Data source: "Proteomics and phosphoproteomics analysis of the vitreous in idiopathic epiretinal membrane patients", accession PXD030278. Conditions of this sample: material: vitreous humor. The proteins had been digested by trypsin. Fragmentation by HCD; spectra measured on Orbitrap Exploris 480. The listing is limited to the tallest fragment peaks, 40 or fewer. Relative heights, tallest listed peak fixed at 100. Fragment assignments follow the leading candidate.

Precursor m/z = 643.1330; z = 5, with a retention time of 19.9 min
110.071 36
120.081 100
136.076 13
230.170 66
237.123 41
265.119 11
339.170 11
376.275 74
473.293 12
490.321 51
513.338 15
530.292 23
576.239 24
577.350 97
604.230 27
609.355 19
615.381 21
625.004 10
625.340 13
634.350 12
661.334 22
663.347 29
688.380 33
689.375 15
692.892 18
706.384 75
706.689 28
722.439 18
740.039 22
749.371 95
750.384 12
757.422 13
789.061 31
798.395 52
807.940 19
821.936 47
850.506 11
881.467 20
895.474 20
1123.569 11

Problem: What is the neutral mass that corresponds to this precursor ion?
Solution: Neutral mass: 3210.629 Da; formula: (m/z − 1.00728) × 5.

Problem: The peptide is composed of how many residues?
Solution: 21 residues in total.

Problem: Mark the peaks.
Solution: 376.275 = y1, 490.321 = y2, 577.350 = y3, 706.384 = y4, 265.119 = b2, 604.230 = b5, 625.004 = b12^3, 663.347 = b13^3, 1123.569 = b15^2, 749.371 = b15^3, 798.395 = b16^3, 473.293 = y2-17, 688.380 = y4-18, 689.375 = y4-17, 661.334 = y9-18^2, 237.123 = a2, 576.239 = a5, 110.071 = imm H, 120.081 = imm F, 136.076 = imm Y, 230.170 = whole tag, 625.340 = b12^3+i

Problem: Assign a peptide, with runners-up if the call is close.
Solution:
* TYSDHPEK(+229.16)VNK(+229.16)DDEEFIESNK(+229.16)	high, 99%